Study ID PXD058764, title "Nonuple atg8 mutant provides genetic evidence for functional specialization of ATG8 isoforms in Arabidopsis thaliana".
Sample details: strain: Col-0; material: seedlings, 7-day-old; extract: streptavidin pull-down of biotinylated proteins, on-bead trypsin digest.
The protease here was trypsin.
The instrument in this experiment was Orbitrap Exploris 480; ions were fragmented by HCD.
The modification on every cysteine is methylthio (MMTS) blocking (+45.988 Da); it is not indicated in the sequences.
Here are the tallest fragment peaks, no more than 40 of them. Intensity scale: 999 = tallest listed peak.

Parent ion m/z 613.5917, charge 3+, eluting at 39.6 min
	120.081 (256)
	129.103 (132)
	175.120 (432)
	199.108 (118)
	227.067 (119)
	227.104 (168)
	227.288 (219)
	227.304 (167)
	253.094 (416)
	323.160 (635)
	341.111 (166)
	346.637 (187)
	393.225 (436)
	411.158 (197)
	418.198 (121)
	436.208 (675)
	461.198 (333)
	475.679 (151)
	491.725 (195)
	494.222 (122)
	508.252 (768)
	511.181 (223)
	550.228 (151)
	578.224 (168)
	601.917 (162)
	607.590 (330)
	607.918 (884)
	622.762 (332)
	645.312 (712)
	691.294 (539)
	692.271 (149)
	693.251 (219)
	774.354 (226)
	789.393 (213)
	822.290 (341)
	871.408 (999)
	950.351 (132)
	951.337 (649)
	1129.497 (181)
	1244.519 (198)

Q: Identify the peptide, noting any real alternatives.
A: {"QDDVHDEEPEHDAFR": 0.99}

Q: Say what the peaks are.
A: 120.081: immonium F, 175.120: y(1), 199.108: internal EP-CO, 227.067: b(2)-NH3, 227.104: internal EP, 253.094: internal HD, 323.160: y(5)++, 341.111: b(3)-H2O, 346.637: b(6)-H2O++, 393.225: y(3), 411.158: b(7)-H2O++, 436.208: y(7)++, 475.679: b(8)-H2O++, 491.725: y(8)-H2O++, 494.222: y(12)+++, 508.252: y(4), 511.181: internal HDEE, 550.228: internal PEHDA, 578.224: b(5)-NH3, 607.590: precursor-H2O+++, 607.918: precursor-NH3+++, 622.762: y(10)++, 645.312: y(5), 691.294: y(11)++, 692.271: b(6)-H2O, 693.251: b(6)-NH3, 774.354: y(6), 822.290: b(7)-NH3, 871.408: y(7), 950.351: b(8)-H2O, 951.337: b(8)-NH3, 1129.497: y(9), 1244.519: y(10)